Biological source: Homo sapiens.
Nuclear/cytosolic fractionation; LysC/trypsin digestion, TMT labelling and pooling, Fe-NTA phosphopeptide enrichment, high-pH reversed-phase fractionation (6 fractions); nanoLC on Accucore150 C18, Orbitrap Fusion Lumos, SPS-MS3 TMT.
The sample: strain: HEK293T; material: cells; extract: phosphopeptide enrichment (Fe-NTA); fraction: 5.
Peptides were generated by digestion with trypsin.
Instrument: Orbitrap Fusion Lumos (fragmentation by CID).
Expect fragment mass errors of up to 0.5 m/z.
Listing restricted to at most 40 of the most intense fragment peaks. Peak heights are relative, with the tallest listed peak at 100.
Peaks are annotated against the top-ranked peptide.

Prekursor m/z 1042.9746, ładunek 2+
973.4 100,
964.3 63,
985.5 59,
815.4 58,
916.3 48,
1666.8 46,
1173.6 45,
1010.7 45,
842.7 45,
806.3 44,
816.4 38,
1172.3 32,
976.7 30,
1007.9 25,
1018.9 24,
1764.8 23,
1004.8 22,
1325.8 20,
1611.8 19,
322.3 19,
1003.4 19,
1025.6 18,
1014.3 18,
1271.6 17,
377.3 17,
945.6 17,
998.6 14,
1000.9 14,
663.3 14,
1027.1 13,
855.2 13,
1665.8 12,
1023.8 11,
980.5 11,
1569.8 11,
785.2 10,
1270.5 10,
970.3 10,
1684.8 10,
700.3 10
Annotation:
m/z 322.3: y2
m/z 663.3: y5
m/z 1270.5: y9
m/z 1611.8: y12
m/z 855.2: y13^2
m/z 377.3: b1
m/z 700.3: b4
m/z 815.4: b5
m/z 1025.6: y8-98
m/z 1665.8: b12-98
m/z 806.3: y12^2 or y13-98^2
m/z 816.4: b5+i
Best hit: [+229.1629]-FPPEDFRHS[+79.9663]PEDFR - confident, 99%
Mods: a TMT 6/10/11-plex tag on the N-terminus and phosphorylation on S9 | Formula: C89[13C]4H131N23[15N]O29P | Theoretical neutral mass: 2083.9356 Da | Backbone bonds with an ion: 6 of 13 | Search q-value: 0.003 | Order not fixed by the main ion series: P3-E4, F6-S9, P10-D12, F13-R14